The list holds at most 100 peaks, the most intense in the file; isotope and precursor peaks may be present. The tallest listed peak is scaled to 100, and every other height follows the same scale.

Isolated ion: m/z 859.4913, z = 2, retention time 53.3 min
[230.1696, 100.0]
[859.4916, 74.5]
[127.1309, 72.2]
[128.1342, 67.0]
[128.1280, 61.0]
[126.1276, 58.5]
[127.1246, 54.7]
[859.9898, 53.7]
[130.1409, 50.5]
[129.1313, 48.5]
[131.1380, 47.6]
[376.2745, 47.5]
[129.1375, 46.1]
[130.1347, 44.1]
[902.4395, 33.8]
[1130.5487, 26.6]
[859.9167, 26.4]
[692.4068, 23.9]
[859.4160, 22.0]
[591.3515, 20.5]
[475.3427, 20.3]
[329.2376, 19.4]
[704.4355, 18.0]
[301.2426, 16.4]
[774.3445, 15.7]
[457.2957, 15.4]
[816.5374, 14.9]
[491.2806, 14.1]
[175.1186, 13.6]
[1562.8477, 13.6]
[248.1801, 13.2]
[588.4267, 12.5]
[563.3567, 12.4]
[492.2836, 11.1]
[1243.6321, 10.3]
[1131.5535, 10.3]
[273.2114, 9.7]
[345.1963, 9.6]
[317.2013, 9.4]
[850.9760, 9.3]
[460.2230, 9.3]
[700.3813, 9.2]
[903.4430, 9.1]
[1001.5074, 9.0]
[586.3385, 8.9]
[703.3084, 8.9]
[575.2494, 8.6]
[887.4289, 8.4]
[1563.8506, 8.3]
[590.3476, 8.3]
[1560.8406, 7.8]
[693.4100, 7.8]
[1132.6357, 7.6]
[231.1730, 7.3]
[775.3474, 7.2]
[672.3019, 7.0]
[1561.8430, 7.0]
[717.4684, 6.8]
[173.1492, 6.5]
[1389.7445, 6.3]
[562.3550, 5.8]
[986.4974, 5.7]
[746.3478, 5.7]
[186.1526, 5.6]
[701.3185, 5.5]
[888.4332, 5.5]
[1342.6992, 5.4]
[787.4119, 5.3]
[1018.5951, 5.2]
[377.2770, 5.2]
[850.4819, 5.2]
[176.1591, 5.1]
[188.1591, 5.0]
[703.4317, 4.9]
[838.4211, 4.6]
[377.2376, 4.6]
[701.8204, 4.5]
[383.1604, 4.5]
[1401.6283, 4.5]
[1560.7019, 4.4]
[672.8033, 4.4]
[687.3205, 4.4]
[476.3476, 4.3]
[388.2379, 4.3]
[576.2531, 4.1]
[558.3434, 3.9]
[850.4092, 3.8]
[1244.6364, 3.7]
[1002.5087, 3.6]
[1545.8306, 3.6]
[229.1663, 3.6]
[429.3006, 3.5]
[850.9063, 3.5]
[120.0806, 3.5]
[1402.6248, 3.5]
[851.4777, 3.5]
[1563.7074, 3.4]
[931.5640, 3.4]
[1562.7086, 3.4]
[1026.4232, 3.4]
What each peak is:
mz,ion
376.2745,y1 +K(tmt)
475.3427,y2 +V
588.4267,y3 +I
717.4684,y4 +E
816.5374,y5 +V
931.5640,y6 +D
1018.5951,y7 +S
1132.6357,y8 +N
1389.7445,y10 +QE
329.2376,b1 +(tmt)-V
457.2957,b2 +Q
586.3385,b3 +E
700.3813,b4 +N
787.4119,b5 +S
902.4395,b6 +D
1001.5074,b7 +V
1130.5487,b8 +E
1243.6321,b9 +I
1342.6992,b10 +V
301.2426,a1
429.3006,a2
558.3434,a3
850.4819,p-H2O++
850.9760,p-NH3++
859.4916,p++
230.1696,intact tag
126.1276,tag reporter
127.1246,tag reporter
127.1309,tag reporter
128.1280,tag reporter
128.1342,tag reporter
129.1313,tag reporter
129.1375,tag reporter
130.1347,tag reporter
130.1409,tag reporter
131.1380,tag reporter
231.1730,intact tag 13C
377.2770,y1 13C
476.3476,y2 13C
851.4777,p-NH3++ 13C
859.9898,p++ 13C
903.4430,b6 13C
1002.5087,b7 13C
1131.5535,b8 13C
1244.6364,b9 13C
Peptide call: (tmt)-VQENSDVEIVK(tmt)
Estimated probability: 99%
Alternative assignments: n/a
Chemical formula: C69[13C]8H130N16[15N]2O25
Theoretical neutral mass: 1716.9664 Da
Intensity explained: 71%
Measured neutral mass: 1716.968 Da
Residues whose order the peaks leave open: none

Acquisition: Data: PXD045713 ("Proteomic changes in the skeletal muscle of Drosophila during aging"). In terms of species, the sample is from Drosophila melanogaster. Digestion: trypsin. Tandem mass spectra were obtained on Orbitrap Fusion by means of HCD fragmentation.